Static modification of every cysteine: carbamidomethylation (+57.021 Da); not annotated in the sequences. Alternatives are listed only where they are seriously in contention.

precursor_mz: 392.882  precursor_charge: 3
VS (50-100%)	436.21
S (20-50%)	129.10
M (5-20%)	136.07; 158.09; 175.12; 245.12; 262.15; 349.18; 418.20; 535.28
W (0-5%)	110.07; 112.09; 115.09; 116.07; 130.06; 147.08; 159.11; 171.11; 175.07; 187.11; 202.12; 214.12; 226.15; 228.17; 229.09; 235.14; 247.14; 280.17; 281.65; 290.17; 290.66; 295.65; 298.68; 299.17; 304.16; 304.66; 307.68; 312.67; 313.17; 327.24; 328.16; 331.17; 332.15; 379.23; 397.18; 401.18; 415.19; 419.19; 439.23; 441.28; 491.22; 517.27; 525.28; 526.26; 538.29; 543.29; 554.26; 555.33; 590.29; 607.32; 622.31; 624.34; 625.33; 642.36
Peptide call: VKVNNSVSSSR
Est. probability: 0.98
Not ruled out: none
Modifications: none; Calculated mass: 1175.6258 Da; Matched intensity: 69%; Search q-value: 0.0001; Taxon: Neurospora crassa; Order not shown by the fragments: V1-K2
Matched peaks:
| m/z | ion |
|---|---|
| 112.09 | imm R-17 |
| 147.08 | int(SS-28) |
| 158.09 | y1-17 |
| 159.11 | int(SV-28) |
| 175.07 | int(SS) |
| 175.12 | y1 |
| 187.11 | int(SV) |
| 214.12 | int(VN) |
| 228.17 | b2 |
| 229.09 | int(NN) |
| 245.12 | y2-17 |
| 262.15 | y2 |
| 312.67 | b6-18^2 |
| 313.17 | b6-17^2 |
| 327.24 | b3 |
| 328.16 | int(VNN) |
| 331.17 | y3-18 |
| 332.15 | y3-17 |
| 349.18 | y3 |
| 415.19 | int(VNNS) |
| 418.20 | y4-18 |
| 419.19 | y4-17 |
| 436.21 | y4 |
| 441.28 | b4 |
| 517.27 | y5-18 |
| 535.28 | y5 |
| 538.29 | b5-17 |
| 555.33 | b5 |
| 622.31 | y6 |
| 624.34 | b6-18 |
| 625.33 | b6-17 |
| 642.36 | b6 |

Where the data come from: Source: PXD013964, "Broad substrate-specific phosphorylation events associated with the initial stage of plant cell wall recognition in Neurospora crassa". Derived from Neurospora crassa. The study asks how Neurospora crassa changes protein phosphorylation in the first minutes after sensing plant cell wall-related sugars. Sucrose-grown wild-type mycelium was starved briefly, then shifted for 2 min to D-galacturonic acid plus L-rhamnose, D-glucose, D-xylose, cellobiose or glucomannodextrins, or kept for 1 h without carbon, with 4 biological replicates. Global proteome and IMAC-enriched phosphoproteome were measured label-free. Sample conditions: strain: FGSC 2489; genotype: wild type; medium: Vogel's salts, pre-grown on 2% sucrose; treatment: glucomannodextrins; dose: 2 mM; time: 2 minute. The protease used was trypsin. The measurements were made on Q Exactive.